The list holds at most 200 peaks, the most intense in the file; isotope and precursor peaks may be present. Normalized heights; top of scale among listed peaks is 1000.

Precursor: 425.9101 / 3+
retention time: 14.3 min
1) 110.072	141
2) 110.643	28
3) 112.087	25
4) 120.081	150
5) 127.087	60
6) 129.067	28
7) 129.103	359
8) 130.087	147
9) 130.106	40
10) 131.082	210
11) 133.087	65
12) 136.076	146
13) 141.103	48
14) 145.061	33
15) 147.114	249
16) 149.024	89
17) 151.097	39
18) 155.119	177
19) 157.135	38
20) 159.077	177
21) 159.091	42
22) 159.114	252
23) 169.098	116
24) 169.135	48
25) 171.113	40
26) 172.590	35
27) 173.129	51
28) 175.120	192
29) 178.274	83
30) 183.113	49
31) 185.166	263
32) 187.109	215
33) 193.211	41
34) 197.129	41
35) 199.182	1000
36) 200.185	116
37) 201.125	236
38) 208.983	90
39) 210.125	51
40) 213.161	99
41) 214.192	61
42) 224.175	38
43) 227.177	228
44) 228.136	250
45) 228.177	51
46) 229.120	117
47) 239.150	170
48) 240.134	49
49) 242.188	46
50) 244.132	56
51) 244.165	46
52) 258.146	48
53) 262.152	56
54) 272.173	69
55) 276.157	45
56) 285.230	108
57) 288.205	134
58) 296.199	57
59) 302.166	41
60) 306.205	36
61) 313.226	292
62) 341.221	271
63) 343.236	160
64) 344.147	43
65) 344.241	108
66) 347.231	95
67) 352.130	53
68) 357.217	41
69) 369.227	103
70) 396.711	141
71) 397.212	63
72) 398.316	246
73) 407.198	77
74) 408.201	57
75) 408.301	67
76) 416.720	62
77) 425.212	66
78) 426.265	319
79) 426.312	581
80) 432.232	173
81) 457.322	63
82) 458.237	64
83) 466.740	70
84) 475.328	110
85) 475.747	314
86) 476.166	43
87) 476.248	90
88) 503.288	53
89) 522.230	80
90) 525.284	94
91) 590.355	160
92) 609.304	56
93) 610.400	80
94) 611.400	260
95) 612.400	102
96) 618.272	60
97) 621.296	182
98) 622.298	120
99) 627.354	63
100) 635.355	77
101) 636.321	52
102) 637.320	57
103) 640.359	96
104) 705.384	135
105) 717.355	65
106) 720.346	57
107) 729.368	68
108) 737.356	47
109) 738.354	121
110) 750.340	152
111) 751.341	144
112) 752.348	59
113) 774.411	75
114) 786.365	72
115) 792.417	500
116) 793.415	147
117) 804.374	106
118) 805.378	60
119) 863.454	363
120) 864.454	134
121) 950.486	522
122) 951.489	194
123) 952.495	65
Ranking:
#1 LIVSASDDKTVK, firm
Modifications: none; Monoisotopic mass: 1274.7082 Da; Cleavages seen: 9 of 11; Species: Homo sapiens
Assignments:
129.103  y1-H2O
130.087  y1-NH3
130.106  y1-H2O+i
147.114  y1
199.182  a2
200.185  a2+i
227.177  b2
240.134  internal VSA-H2O
258.146  internal VSA
347.231  y3
396.711  y7²⁺
397.212  y7²⁺+i
432.232  y8²⁺
466.740  y9-H2O²⁺
475.328  y4
475.747  y9²⁺
476.248  y9²⁺+i
525.284  y10²⁺
590.355  y5
705.384  y6
774.411  y7-H2O
792.417  y7
793.415  y7+i
863.454  y8
864.454  y8+i
950.486  y9
951.489  y9+i
952.495  y9+2i

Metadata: Taxon: Homo sapiens. Digestion enzyme: trypsin. Fragment spectra were generated by HCD and measured on LTQ Orbitrap.